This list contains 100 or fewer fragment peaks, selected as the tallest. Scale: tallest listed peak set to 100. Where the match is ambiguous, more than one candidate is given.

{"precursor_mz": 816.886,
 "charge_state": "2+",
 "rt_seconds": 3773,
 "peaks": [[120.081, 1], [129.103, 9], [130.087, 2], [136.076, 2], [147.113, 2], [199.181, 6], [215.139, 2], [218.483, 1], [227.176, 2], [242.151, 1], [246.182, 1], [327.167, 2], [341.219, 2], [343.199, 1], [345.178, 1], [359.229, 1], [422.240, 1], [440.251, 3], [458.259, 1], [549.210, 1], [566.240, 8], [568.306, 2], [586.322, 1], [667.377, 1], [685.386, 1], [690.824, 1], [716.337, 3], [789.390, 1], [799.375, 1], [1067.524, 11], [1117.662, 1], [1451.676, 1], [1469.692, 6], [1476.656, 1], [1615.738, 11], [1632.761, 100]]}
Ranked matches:
1. RYMDAWNTVSRAY (high)
Share of listed intensity explained: 64% | Backbone bonds with an ion: 4 of 12 | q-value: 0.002 | Protein's organism: Homo sapiens | Measured neutral mass: 1631.757 Da | Order not fixed by the main ion series: Y2-D4, A5-R11
Fragment matches:
Imm-Y: 136.076
b4-NH3: 549.210
b4: 566.240
b11^2: 690.824
y9: 1067.524
b12: 1451.676
y12: 1476.656
p: 1632.761

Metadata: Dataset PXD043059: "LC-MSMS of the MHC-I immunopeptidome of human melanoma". The sample was sourced from Homo sapiens. Recorded for this sample: extract: MHC class I immunoprecipitated peptides. No enzymatic digestion preceded the measurement of these peptides. Instrument for these spectra: orbitrap.